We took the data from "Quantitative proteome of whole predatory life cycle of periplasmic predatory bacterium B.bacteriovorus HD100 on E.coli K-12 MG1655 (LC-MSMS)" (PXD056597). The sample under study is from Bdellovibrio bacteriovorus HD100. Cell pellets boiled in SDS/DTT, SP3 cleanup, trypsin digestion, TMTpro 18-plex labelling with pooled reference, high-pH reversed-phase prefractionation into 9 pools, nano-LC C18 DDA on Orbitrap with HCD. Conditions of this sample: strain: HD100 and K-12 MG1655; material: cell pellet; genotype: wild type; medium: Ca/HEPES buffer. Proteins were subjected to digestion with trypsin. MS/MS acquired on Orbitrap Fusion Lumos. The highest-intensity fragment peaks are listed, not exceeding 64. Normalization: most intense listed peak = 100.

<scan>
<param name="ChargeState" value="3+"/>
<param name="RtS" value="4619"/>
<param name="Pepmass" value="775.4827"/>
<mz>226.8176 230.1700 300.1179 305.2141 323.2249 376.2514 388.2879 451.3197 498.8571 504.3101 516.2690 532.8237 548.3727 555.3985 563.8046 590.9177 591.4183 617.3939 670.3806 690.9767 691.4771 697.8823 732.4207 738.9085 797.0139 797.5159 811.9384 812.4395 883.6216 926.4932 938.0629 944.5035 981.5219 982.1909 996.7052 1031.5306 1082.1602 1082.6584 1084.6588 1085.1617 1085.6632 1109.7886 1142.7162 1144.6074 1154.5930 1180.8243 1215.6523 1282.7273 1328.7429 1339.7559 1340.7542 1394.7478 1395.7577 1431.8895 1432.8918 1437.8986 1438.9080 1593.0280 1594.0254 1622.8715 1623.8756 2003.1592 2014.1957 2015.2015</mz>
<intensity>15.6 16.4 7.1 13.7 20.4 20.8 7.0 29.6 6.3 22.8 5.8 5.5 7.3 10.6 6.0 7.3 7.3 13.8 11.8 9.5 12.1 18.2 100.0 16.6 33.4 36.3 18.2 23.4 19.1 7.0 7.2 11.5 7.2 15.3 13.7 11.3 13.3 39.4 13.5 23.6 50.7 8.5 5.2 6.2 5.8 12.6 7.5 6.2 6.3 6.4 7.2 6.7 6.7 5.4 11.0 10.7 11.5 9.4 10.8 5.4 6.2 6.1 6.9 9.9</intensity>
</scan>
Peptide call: [+304.2071]-AQLDPDSIALLK[+304.2071]K[+304.2071]
Confidence: very high
Modified residues: a TMTpro tag on the N-terminus, a TMTpro tag on K12 and a TMTpro tag on K13; Precursor error: -1.5 ppm; Bond coverage: 11 of 12; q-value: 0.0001; Source protein: Uncharacterized protein (Bd2383, Q6MKK5); Protein's organism: Bdellovibrio bacteriovorus
Peaks accounted for: 732.4207 is b4 | 797.5159 is y9^2 13C | 797.0139 is y9^2 | 451.3197 is y1 | 812.4395 is b5-NH3 | 504.3101 is b2 | 376.2514 is b1 | 883.6216 is y2 | 617.3939 is b3 | 996.7052 is y3 | 305.2141 is tag ion | 1180.8243 is y5 | 691.4771 is y7^2 13C | 944.5035 is b6 | 1031.5306 is b7 | 1594.0254 is y9 13C | 555.3985 is y4^2 | 690.9767 is y7^2 | 1593.0280 is y9 | 1109.7886 is y4 | 1215.6523 is b9 | 591.4183 is y5^2 13C | 590.9177 is y5^2 | 300.1179 is internal PDS | 926.4932 is b6-H2O | 498.8571 is y3^2 | 1328.7429 is b10 | 1144.6074 is b8